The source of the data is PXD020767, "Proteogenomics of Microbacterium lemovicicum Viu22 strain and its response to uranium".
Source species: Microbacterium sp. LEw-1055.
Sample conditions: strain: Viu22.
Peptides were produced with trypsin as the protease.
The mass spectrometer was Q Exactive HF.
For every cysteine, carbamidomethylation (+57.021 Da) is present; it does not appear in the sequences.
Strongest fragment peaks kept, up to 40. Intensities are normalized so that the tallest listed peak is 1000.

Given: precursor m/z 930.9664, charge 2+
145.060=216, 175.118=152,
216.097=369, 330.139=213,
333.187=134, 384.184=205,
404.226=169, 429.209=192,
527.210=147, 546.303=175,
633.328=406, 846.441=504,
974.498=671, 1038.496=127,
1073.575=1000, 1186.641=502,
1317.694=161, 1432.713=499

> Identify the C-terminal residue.
Arginine, i.e. R.

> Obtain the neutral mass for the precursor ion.
Multiplying (m/z − 1.00728) by 2 gives a neutral mass of 1859.918 Da.

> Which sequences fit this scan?
#1 SGANVDMIVQNVSAAATGR - 99%

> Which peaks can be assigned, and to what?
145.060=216 [b_2], 175.118=152 [y_1],
216.097=369 [b_3], 330.139=213 [b_4],
333.187=134 [y_3], 384.184=205 [?],
404.226=169 [y_4], 429.209=192 [b_5],
527.210=147 [b_6-NH3], 546.303=175 [y_6],
633.328=406 [y_7], 846.441=504 [y_9],
974.498=671 [y_10], 1038.496=127 [?],
1073.575=1000 [y_11], 1186.641=502 [y_12],
1317.694=161 [y_13], 1432.713=499 [y_14]

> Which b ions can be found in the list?
b2, b3, b4 and b5.

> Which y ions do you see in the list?
y1, y3, y4, y6, y7, y9, y10, y11, y12, y13 and y14.